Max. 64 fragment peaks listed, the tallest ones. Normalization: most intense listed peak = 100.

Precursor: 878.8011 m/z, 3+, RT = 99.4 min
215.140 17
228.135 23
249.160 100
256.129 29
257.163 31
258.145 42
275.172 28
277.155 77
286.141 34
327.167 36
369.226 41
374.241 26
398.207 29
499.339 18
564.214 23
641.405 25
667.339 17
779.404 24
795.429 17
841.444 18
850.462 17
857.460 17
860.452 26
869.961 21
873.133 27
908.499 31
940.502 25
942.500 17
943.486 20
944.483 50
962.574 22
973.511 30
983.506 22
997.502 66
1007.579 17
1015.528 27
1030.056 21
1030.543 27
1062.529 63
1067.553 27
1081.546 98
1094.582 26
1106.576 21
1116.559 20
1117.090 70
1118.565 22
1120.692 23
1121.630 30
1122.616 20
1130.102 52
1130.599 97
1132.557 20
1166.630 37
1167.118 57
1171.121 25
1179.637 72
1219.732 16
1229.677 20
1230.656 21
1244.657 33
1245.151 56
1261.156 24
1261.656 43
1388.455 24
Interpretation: IYVAELIQQLQQQALSEPAVVQK plus a calcium ion in place of two protons (+37.947 Da), site not determined
Conf.: low, 40%
Next best: something unlisted (low, 60%)
Measured neutral mass: 2633.381 Da
Identified fragments: 249.16: a2+ | 257.16: y2-H2O+ | 258.15: y2-NH3+ | 275.17: y2+ | 277.16: b2+ | 374.24: y3+ | 641.41: y6+ | 873.13: prec-NH3+++ | 973.51: y17++ | 1030.06: y18++ | 1062.53: y10-NH3+ | 1094.58: y19++ | 1130.10: y20++ | 1130.60: y20++ isotope | 1171.12: y21-NH3++ | 1179.64: y21++ | 1261.16: y22++ | 1261.66: y22++ isotope

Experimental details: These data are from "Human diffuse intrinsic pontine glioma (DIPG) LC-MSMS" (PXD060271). Organism of origin: Homo sapiens. Sample details: material: cells; extract: anti-Flag immunoprecipitation. The peptides result from digestion with trypsin. MS/MS on Q Exactive HF, fragmentation by HCD.